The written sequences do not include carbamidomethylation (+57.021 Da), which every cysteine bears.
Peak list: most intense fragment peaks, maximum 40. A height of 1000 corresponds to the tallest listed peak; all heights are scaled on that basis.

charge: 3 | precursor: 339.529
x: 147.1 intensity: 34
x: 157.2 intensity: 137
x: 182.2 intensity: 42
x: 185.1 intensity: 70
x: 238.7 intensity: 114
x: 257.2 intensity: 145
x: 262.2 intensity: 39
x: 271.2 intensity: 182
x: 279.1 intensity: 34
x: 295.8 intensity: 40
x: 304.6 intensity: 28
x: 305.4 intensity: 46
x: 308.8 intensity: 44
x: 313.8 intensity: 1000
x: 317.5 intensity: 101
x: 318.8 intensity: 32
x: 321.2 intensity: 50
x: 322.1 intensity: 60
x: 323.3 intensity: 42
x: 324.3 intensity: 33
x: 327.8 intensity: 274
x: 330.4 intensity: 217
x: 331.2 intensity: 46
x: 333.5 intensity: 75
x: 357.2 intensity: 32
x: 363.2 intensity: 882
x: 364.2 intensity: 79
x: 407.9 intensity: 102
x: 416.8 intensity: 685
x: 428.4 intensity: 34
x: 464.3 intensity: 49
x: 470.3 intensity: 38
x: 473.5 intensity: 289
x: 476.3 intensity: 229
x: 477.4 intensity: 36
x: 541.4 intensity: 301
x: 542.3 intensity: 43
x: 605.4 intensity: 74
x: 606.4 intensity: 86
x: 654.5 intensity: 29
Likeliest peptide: ALREAISEK
Estimated confidence: almost certain
Mods: none
Elemental formula: C43H77N13O15
Calculated monoisotopic mass: 1015.5662 Da
Explained intensity: 60%
Source protein: 2,3-dihydroxybenzoate-AMP ligase (dhbE, P40871)
Position in protein: 524-532
Protein's organism: Bacillus subtilis
Order taken from the database: R3-E4, S7-E8
Ions assigned: 147.1 y1, 157.2 a2, 185.1 b2, 238.7 y4++, 271.2 b5++, 327.8 b6++, 363.2 y3, 364.2 y3 isotope, 407.9 y7-H2O++, 416.8 y7++, 470.3 b4, 473.5 y8++, 476.3 y4, 477.4 y4 isotope, 541.4 b5, 542.3 b5 isotope, 654.5 b6

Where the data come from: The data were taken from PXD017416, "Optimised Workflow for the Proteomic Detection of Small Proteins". The sample was prepared from Bacillus subtilis subsp. subtilis str. 168. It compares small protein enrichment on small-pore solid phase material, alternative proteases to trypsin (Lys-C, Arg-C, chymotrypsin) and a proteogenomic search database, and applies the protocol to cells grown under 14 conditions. The proteins were cleaved with trypsin. Fragmentation by CID. The fragment scans are low resolution (about ±0.5 m/z).